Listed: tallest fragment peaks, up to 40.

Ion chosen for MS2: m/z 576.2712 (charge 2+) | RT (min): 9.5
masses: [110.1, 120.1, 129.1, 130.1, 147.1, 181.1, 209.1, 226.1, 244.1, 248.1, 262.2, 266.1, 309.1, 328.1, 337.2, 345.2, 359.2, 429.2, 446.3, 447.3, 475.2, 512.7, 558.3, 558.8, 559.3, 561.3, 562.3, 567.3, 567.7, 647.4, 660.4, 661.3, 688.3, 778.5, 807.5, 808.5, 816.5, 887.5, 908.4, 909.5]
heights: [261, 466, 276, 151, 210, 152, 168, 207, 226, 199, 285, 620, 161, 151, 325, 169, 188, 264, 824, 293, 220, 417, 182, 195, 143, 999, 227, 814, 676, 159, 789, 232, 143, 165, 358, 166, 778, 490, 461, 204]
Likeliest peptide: QDTFVDSPSR
Chance of being right: 0.99
PTMs: none; Molecular formula: C48H74N14O19; Share of listed intensity explained: 57%; Bonds covered: 7 of 9; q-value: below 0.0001; Order taken from the database: Q1-D2, S9-R10
Annotated peaks:
F immonium	120.1
b2-H2O	226.1
b2	244.1
y2	262.2
b3-NH3	328.1
b3	345.2
y3	359.2
y4-NH3	429.2
y4	446.3
y4 isotope	447.3
b4-NH3	475.2
y5	561.3
y5 isotope	562.3
p-H2O²⁺	567.3
y6	660.4
y6 isotope	661.3
b6-H2O	688.3
y7	807.5
y7 isotope	808.5
y8	908.4
y8 isotope	909.5

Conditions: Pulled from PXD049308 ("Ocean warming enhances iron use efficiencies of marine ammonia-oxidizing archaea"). Source organism: Nitrosopumilus maritimus SCM1. Experimental condition: strain: SCM1; material: whole cells; medium: trace metal clean medium with 1 mM ammonia. The digestion used trypsin. MS/MS acquired on Orbitrap Fusion. Fragment tolerance: 0.5 m/z.